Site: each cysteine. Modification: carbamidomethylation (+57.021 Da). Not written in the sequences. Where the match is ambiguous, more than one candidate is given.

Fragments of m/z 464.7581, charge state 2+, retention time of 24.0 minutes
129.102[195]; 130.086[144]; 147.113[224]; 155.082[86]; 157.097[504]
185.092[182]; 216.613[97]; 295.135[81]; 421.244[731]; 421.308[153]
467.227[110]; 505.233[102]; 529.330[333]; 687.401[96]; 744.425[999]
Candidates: {"SPGGTPTAIK": 0.99}
Calculated mass: 927.5025 Da
Error: -1.0 ppm
Matched intensity: 87%
Bond coverage: 5 of 9
Source protein: Plasma kallikrein (KLKB1, P03952)
Location: 171-180
Organism: Homo sapiens
Measured neutral mass: 927.502 Da
Peptide ends: one end was not made by the enzyme
Order taken from the database: G4-T5, P6-I9
Labelled peaks: 147.113 = y1; 529.330 = y5; 687.401 = y7; 744.425 = y8; 421.244 = y9²⁺; 185.092 = b2; 129.102 = y1-H2O; 130.086 = y1-NH3; 157.097 = a2; 155.082 = int PG

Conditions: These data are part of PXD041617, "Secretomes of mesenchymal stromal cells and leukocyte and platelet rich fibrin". Species: Homo sapiens. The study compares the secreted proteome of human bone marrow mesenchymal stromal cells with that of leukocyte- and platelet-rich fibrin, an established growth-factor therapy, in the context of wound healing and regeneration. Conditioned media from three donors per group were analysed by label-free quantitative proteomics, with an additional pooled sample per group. Conditions of this sample: material: L-PRF conditioned medium; extract: conditioned medium, 3 kDa ultrafiltration. Protease used: trypsin. MS2 spectra: HCD, acquired on LTQ Orbitrap Elite.